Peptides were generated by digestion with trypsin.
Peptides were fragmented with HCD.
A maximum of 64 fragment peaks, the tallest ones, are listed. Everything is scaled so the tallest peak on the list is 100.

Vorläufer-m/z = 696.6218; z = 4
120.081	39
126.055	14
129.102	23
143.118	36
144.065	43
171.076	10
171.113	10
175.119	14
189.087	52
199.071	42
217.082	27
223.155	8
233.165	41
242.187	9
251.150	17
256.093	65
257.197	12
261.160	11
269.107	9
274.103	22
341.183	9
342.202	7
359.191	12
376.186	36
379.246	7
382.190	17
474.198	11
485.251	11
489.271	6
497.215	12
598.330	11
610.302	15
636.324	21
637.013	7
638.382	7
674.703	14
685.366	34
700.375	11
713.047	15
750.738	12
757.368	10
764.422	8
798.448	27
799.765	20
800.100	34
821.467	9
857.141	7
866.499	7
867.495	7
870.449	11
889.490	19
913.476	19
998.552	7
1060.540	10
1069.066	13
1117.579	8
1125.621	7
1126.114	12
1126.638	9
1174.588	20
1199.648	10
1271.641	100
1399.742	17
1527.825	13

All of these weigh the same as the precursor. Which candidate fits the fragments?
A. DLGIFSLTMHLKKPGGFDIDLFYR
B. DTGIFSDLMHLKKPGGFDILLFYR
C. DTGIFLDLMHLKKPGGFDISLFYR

The peptide is DTGIFLDLMHLKKPGGFDISLFYR (C). b and y ions matched to peaks: 4 for A, 9 for B and 26 for C.

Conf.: 0.99
Annotation: 120.081 [F immonium] | 143.118 [internal GI-CO] | 171.113 [internal GI] | 175.119 [y1] | 189.087 [a2] | 199.071 [b2-H2O] | 217.082 [b2] | 223.155 [internal HL-CO] | 233.165 [internal IF-CO] | 242.187 [internal LK] | 251.150 [internal HL] | 256.093 [b3-H2O] | 257.197 [internal KK] | 261.160 [internal IF] | 269.107 [internal MH] | 274.103 [b3] | 342.202 [internal LDL] | 376.186 [internal FLD] | 379.246 [internal HLK] | 382.190 [internal LMH] | 474.198 [internal PGGFD] | 485.251 [y3] | 489.271 [internal IFLD] | 497.215 [internal DLMH] | 598.330 [y4] | 636.324 [y11++] | 637.013 [y16+++] | 674.703 [y17+++] | 685.366 [y5] | 700.375 [y12++] | 713.047 [y18+++] | 750.738 [y19+++] | 764.422 [y13++] | 798.448 [y6] | 799.765 [y20+++] | 800.100 [y20+++ 13C] | 870.449 [b23+++] | 889.490 [y15++] | 913.476 [y7] | 1060.540 [y8] | 1069.066 [y18++] | 1117.579 [y9] | 1125.621 [y19++] | 1126.114 [y19++ 13C] | 1174.588 [y10] | 1271.641 [y11] | 1399.742 [y12] | 1527.825 [y13]